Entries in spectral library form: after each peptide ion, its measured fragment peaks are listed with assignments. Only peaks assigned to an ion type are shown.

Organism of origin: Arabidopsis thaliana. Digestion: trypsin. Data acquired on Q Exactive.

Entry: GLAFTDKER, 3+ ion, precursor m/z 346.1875
120.08	100	imm F
143.12	97	a2
158.09	1	y1-NH3
171.11	14	b2
175.12	24	y1
189.09	1	internal TD-CO
191.12	60	internal AF-CO
216.63	2	y3(2+)
217.08	1	internal TD
219.11	13	internal AF
221.13	5	internal FT-CO
244.13	1	internal DK
249.12	2	internal FT
274.15	1	y4(2+)
304.16	6	y2
315.67	7	y5-H2O(2+)
320.16	1	internal AFT
324.67	19	y5(2+)
389.20	7	y6-H2O(2+)
398.21	20	y6(2+)
415.23	1	y3-NH3
424.72	8	y7-H2O(2+)
432.26	38	y3
433.73	15	y7(2+)
530.26	2	y4-NH3
547.29	32	y4
630.32	4	y5-H2O
631.31	7	y5-NH3
648.34	84	y5
777.40	1	y6-H2O
795.40	8	y6
Certainty: secure, 99%

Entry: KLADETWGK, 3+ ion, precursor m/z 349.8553
129.10	100	y1-H2O
130.09	36	y1-NH3
147.11	53	y1
159.09	18	imm W
186.12	8	y2-H2O
187.11	3	y2-NH3
204.14	35	y2
242.19	8	b2
313.23	5	b3
390.21	16	y3
428.24	11	b4
491.26	6	y4
Certainty: secure, 99%

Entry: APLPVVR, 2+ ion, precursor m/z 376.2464
141.10	24	a2
158.09	8	y1-NH3
169.10	33	b2
175.12	32	y1
235.66	11	y4(2+)
257.16	4	y2-NH3
282.18	3	b3
373.26	6	y3
453.29	7	y4-NH3
470.31	100	y4
583.40	24	y5
680.45	7	y6
Certainty: secure, 99%

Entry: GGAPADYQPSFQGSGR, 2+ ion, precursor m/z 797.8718
120.08	3	imm F
136.08	9	imm Y
141.10	4	internal AP-CO
169.10	9	internal AP
175.12	8	y1
226.12	3	internal QP
240.13	2	internal APA
284.12	24	internal PAD
292.13	4	internal YQ
376.20	9	y4
447.19	4	internal PADY
451.20	3	b6-H2O
504.26	21	y5
575.25	14	internal PADYQ
651.33	8	y6
705.33	4	y13(2+)
705.83	4	y13(2+) M+1
835.41	100	y8
946.44	5	y9-NH3
963.47	23	y9
1126.53	22	y10
1241.57	15	y11
1312.60	9	y12
1409.64	4	y13
Certainty: secure, 99%